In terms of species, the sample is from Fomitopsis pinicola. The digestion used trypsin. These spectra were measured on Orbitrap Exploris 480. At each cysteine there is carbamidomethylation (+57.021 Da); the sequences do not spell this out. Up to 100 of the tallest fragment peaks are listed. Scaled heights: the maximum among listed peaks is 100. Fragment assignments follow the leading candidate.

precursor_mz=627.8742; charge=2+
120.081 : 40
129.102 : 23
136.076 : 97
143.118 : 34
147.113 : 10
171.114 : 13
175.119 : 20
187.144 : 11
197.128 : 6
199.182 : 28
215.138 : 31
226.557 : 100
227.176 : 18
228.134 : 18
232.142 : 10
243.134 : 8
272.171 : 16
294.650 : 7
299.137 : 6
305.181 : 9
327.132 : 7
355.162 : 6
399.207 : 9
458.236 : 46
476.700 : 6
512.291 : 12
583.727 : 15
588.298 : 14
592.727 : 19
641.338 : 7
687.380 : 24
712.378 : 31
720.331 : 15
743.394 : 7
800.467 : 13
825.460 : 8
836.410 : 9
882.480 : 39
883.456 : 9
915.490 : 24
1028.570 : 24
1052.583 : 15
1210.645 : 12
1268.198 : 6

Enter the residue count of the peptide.
The peptide is 11 residues long.

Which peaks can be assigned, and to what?
175.119: y1
199.182: a2
227.176: b2
272.171: y2
687.380: y6
800.467: y7
915.490: y8
1028.570: y9

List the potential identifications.
1. LLIDLSQSIPR	0.99

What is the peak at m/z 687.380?
Assignment for m/z 687.380: y6, i.e. the last 6 residues (SQSIPR), charge 1+.

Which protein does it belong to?
Vacuolar protein sorting-associated protein 13 (DAEQUDRAFT_769087, A0A165M1Z6, Daedalea quercina), residues 1343 to 1353; it is shared, with other genes numbering 1.

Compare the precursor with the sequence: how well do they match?
Taking 627.8744 as the calculated m/z, the error equals -0.4 ppm.